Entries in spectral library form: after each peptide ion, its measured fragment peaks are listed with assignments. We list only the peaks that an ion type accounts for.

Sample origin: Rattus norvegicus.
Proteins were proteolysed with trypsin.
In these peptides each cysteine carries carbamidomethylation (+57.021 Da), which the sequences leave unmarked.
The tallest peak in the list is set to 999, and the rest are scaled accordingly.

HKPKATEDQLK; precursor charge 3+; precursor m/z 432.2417
```text
110.07	999 Imm-H
129.10	615 y1-H2O
130.09	192 y1-NH3
147.11	145 y1
266.16	131 b2
226.15	115 int(KP)
246.16	101 b4++
272.67	86 b5-H2O++
248.15	77 b2-H2O
101.07	65 Imm-Q
733.37	61 y6
125.07	61 b2-NH3++
804.41	58 y7
244.09	57 int(DQ)
503.28	54 y4
260.20	53 y2
281.68	49 b5++
632.32	47 y5
371.23	42 y3-NH3
454.23	41 b8++
231.10	39 int(TE)
373.13	33 int(EDQ)
203.10	30 int(TE-CO)
102.06	28 Imm-E
518.76	26 b9++ isotope
642.31	26 int(PKATED)
388.25	25 y3
518.26	24 b9++
297.19	24 int(PKA)
509.75	23 b9-NH3++
515.28	22 y9++
396.72	20 b7++
173.09	19 int(AT)
445.23	19 b8-H2O++
614.31	19 y5-H2O
370.24	18 y3-H2O
474.18	17 int(TEDQ)
323.19	15 b6-H2O++
```
Chance of being right: 99%

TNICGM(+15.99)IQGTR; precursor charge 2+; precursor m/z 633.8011
```text
216.10	999 b2
874.42	475 y8-CH4SO
714.39	330 y7-CH4SO
778.39	172 y7
938.42	166 y8
333.19	159 y3
987.50	156 y9-CH4SO
175.12	128 y1
461.25	119 y4
133.04	94 Imm-C(cam)
329.18	93 b3
200.14	85 int(NI-CO)
574.33	84 y5
188.10	75 a2
199.07	71 b2-NH3
198.09	65 b2-H2O
312.16	55 b3-NH3
365.09	52 int(CGM(+15.99))
657.37	44 y6-CH4SO
1051.51	43 y9
444.22	42 y4-NH3
158.09	32 y1-NH3
437.71	30 y8-CH4SO++
218.06	28 int(CG)
274.12	25 int(IC)
276.17	24 y2
469.71	24 y8++
246.13	22 int(IC-CO)
721.37	22 y6
331.14	20 int(ICG)
311.17	20 b3-H2O
228.13	20 int(NI)
316.16	20 y3-NH3
101.07	19 Imm-Q
478.18	19 int(ICGM(+15.99))
205.06	16 int(GM(+15.99))
112.09	16 Imm-R-NH3
```
Chance of being right: 99%

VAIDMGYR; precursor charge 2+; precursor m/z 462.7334
```text
526.24	999 y4
143.12	722 a2
641.27	619 y5
171.11	451 b2
754.35	378 y6
175.12	362 y1
825.39	347 y7
136.08	345 Imm-Y
158.09	159 y1-NH3
395.20	156 y3
378.18	102 y3-NH3
229.12	92 int(ID)
321.15	90 y2-NH3
300.15	86 int(AID)
```
Chance of being right: 99%

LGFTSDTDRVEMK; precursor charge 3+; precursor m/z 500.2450
```text
120.08	999 Imm-F
147.11	384 y1
129.10	370 y1-H2O
177.10	316 int(GF-CO)
130.09	284 y1-NH3
1080.50	173 y9
278.15	137 y2
205.10	118 int(GF)
143.12	106 a2
171.11	105 b2
221.13	86 int(FT-CO)
540.75	86 y9++
591.28	83 y10++
380.19	82 y6-H2O++
878.44	82 y7
1181.55	75 y10
993.47	69 b9
104.05	57 Imm-M
662.36	55 y5
161.09	42 int(TS-CO)
249.12	40 int(FT)
189.09	39 int(TS)
439.72	35 y7++
306.14	34 int(GFT)
777.39	30 y6
693.32	30 y12++
```
Chance of being right: 99%

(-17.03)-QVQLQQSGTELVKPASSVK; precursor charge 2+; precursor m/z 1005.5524
```text
339.17	999 b3
588.33	456 y6
101.07	278 Imm-Q
452.25	192 b4
716.43	156 y7
211.11	130 b2
242.15	90 int(QL)
183.11	88 a2
1302.72	87 y13
147.11	74 y1
129.10	71 y1-H2O
1215.69	68 y12
424.25	65 a4
815.50	62 y8
257.12	59 int(QQ)
570.33	57 y6-H2O
256.13	55 int(PAS)
370.21	53 int(QLQ)
311.17	52 a3
420.25	49 y4
130.09	47 y1-NH3
343.16	46 int(PASS)
580.31	45 b5
928.58	43 y9
795.40	39 b7
228.13	35 int(VQ)
442.23	35 int(PASSV)
708.37	34 b6
333.21	31 y3
```
Chance of being right: 90%

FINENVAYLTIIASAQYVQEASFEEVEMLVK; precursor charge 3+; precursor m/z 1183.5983
```text
120.08	999 Imm-F
233.16	874 a2
147.11	713 y1
136.08	701 Imm-Y
101.07	628 Imm-Q
490.30	583 y4
246.18	553 y2
244.09	538 int(NE)
619.35	485 y5
717.36	451 b6
261.16	448 b2
1147.58	445 b10-H2O
130.09	420 y1-NH3
200.10	402 int(AQ)
457.20	395 int(NENV)
129.10	393 y1-H2O
358.14	391 int(NEN)
159.08	385 int(AS)
1210.60	370 y10
1281.64	366 y11
258.11	361 int(QE)
359.26	358 y3
228.13	348 int(IN)
951.46	328 b8
1410.68	322 y12
375.20	308 b3
374.17	306 int(EML)
976.50	298 y8
287.13	293 int(SAQ)
329.14	284 int(QEA)
131.08	270 int(AS-CO)
1123.57	262 y9
215.14	247 int(LT)
700.32	244 b6-NH3
357.18	243 int(INE)
1637.81	241 y14
847.46	238 y7
235.11	236 int(AY)
718.41	230 y6
788.39	228 b7
504.25	224 b4
406.16	222 int(FEE)
934.43	218 b8-NH3
1539.74	214 y13 isotope
391.20	210 int(QYV)
292.13	209 int(QY)
493.19	204 int(SFEE)
207.11	201 int(AY-CO)
259.09	195 int(EE)
771.37	192 b7-NH3
229.12	192 int(EV)
1538.73	185 y13
264.13	178 int(QY-CO)
261.09	173 int(EM)
```
Chance of being right: 99%